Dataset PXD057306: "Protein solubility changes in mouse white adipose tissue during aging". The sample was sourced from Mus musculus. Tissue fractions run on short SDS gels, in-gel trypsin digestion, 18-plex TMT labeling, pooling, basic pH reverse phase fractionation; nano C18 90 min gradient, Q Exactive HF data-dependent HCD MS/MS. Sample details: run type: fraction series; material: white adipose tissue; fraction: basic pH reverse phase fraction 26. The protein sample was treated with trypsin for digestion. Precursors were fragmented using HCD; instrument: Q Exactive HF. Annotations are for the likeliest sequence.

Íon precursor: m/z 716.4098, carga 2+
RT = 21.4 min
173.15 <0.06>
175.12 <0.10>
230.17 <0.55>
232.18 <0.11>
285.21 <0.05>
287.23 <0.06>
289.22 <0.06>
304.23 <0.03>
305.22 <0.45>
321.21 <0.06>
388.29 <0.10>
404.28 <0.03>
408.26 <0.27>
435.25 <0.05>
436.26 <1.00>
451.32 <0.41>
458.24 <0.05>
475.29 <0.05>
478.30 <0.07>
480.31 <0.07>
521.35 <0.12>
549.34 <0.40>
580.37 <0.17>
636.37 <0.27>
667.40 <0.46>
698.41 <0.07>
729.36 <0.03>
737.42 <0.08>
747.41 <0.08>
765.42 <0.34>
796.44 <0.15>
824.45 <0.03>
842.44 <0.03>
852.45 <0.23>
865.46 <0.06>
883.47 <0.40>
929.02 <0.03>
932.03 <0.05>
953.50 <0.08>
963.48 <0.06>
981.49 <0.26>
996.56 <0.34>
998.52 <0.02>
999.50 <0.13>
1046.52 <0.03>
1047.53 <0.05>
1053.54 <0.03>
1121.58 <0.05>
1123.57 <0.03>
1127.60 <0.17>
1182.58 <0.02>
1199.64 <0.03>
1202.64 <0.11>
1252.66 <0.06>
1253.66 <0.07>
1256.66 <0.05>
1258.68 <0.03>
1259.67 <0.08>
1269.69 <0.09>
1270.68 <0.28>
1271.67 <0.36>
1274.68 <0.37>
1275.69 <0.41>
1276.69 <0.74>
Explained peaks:
451.32	y1 +K(+304.21)
580.37	y2 +E
667.40	y3 +S
796.44	y4 +E
883.47	y5 +S
996.56	y6 +L
436.26	b1 +(+304.21)-M
549.34	b2 +L
636.37	b3 +S
765.42	b4 +E
852.45	b5 +S
981.49	b6 +E
865.46	y5-H2O
747.41	b4-H2O
963.48	b6-H2O
408.26	a1
521.35	a2
737.42	a4
824.45	a5
953.50	a6
305.22	tag ion
Sequence: (+304.21)-MLSESEK(+304.21) (secure, 99%)
Precursor mass error: +8.0 ppm
Bond coverage: 6 of 6
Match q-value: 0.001
From protein: Utrophin (Utrn, E9Q6R7)
Observed mass: 1430.805 Da